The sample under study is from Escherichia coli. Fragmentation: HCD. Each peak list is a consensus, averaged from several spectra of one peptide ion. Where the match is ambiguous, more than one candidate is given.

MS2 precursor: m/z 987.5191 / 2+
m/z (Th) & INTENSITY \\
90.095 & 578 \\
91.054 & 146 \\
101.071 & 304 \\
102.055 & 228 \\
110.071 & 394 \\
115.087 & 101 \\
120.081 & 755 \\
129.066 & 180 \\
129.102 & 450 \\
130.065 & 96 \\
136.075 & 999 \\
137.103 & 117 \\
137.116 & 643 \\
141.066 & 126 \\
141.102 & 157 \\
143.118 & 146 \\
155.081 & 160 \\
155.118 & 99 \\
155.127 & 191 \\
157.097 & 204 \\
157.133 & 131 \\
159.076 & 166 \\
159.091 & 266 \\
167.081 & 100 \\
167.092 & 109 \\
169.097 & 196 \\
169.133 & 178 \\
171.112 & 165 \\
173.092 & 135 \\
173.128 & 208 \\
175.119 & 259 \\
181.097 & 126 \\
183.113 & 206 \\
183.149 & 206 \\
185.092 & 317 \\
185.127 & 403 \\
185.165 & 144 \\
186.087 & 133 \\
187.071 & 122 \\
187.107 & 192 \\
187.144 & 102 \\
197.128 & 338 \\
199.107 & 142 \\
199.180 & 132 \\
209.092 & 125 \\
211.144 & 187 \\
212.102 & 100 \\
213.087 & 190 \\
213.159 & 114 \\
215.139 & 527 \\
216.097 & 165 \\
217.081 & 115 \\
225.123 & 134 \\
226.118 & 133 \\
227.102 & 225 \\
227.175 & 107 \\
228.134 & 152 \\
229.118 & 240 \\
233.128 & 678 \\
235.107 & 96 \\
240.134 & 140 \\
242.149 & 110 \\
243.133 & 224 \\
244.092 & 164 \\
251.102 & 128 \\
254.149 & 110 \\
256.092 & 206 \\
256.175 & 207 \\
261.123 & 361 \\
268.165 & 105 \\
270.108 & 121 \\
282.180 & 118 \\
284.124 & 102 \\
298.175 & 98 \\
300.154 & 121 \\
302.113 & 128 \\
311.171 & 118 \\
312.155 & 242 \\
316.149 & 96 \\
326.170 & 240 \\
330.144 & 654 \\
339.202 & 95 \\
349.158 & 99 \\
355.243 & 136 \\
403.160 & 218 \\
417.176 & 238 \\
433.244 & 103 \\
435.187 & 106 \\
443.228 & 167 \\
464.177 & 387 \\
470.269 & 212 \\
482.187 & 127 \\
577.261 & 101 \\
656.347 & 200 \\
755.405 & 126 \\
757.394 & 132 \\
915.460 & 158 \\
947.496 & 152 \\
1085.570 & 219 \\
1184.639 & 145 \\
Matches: {"EISPYSIVGLSATWDVTK(+8)": 0.99}
Modified residues: a heavy SILAC label on K18
Matched intensity: 26%
Source protein: Ferrienterobactin receptor (fepA, P05825)
Species: Escherichia coli
Peak identities: {"immonium Y": 136.08, "y1-H2O": 137.12, "a2": 215.14, "immonium W": 159.09, "b3-H2O": 312.16, "a1": 102.06, "b2": 243.13, "y10": 1085.57, "internal-TWD": 403.16, "y4": 470.27, "y2": 256.18, "y5": 656.35, "y1": 155.13, "y8": 915.46, "y11": 1184.64, "y3": 355.24, "b2-H2O": 225.12, "y6": 757.39, "internal-SPYS": 435.19, "internal-ISP": 298.18, "internal-DVT": 316.15}